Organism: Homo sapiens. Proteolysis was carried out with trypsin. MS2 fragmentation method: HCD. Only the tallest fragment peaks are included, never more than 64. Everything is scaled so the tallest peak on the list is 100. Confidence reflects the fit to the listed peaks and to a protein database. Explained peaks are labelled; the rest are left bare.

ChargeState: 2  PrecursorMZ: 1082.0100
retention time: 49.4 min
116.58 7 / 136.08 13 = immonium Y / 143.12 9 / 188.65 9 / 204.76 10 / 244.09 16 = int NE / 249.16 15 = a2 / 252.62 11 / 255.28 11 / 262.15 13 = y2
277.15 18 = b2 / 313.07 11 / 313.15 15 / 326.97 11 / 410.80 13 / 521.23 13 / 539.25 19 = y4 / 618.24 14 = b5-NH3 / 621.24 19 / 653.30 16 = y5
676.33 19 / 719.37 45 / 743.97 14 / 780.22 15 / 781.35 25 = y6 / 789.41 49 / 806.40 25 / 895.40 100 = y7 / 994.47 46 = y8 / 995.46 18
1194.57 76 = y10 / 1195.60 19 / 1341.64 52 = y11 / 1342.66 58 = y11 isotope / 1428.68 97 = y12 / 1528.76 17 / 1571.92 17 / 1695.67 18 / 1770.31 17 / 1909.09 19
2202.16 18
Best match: IYNEDVSFLSVNQNNYSR via the M+1 peak
Certainty: probable
Lower-ranked matches: IYN[Deamidated]EDVSFLSVNQNNYSR [outside chance]
Deamidation and a 13C precursor both add about 1 Da.
Modified residues: none | Chemical formula: C94H140N26O33 | Share of listed intensity explained: 56% | Observed mass: 2162.005 Da (M+1 peak)